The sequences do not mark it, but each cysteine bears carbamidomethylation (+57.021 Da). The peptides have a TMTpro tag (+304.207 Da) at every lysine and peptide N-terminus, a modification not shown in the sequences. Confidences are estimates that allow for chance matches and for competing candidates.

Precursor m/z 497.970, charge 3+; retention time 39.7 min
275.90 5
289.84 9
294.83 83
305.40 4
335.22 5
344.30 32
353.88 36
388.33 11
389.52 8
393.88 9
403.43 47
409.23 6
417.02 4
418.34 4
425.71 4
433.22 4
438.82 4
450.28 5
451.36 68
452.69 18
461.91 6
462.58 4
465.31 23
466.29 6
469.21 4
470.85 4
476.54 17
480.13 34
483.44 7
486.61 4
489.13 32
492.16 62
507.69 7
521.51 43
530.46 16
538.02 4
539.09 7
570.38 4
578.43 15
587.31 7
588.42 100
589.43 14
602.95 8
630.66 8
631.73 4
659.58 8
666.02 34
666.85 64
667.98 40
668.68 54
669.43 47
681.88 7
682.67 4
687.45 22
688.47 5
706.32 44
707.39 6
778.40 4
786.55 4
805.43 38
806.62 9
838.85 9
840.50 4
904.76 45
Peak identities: y1 451.36, y2 588.42, y2 2+ 294.83, y3 687.45, y3 2+ 344.30, y4 786.55, y4 2+ 393.88, b1 465.31, b2 578.43, b2 2+ 289.84, b3 706.32, b4 805.43, b4 2+ 403.43, b5 2+ 452.69, b6 2+ 521.51, y2-H2O 570.38, y3-H2O 669.43, precursor-H2O 3+ 492.16, b1 M+1 466.29, y2 M+1 589.43, b3 M+1 707.39, b4 M+1 806.62
Possible identities:
1) CIQVVHK	99%
Chemical formula: C54[13C]14H116N14[15N]4O16S
Calculated monoisotopic mass: 1490.8888 Da
Share of listed intensity explained: 56%
Backbone bonds with an ion: 6 of 6
Protein: Armadillo-like helical domain-containing protein 3 (ARMH3, Q5T2E6)
Protein's organism: Homo sapiens
Observed mass: 1490.888 Da
Residues the ladder does not order: none

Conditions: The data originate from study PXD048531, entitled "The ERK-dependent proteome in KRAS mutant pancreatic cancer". Sampled organism(s): Homo sapiens. Experimental condition: material: cultured cells; health: pancreatic ductal adenocarcinoma (KRAS mutant); extract: total peptides (global proteome); multiplexed conditions: SCH772984 1 uM vs vehicle (DMSO), 1 h and 24 h; fraction: 16. The sample was digested using trypsin. Spectra were recorded on Orbitrap Fusion Lumos using CID fragmentation. MS2 resolution: low (0.5 m/z tolerance).